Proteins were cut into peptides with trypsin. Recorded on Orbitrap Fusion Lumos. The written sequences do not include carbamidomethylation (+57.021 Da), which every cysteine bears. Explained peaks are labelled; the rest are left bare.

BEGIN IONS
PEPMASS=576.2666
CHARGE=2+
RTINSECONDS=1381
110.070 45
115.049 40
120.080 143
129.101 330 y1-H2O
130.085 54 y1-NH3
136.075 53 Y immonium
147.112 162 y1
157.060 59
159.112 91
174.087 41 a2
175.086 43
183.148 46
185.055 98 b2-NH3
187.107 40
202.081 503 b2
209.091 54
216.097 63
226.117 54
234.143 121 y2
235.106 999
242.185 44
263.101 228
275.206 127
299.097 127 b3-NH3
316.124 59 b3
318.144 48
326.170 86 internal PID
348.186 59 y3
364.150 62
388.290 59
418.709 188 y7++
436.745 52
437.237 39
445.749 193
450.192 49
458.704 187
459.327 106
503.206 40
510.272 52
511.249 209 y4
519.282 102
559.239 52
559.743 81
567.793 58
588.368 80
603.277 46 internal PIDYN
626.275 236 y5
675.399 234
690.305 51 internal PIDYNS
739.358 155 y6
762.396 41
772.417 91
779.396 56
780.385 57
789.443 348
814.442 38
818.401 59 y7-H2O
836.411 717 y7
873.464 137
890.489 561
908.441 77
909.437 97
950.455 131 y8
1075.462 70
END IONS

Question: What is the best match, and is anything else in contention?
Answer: SNNPIDYNSK (99%)
Probable co-eluting peptide: DFTNSEALKK [z=2] - 263.101 = b2 | 275.206 = y2 | 364.150 = b3 | 388.290 = y3 | 459.327 = y4 | 588.368 = y5 | 675.399 = y6 | 789.443 = y7 | 890.489 = y8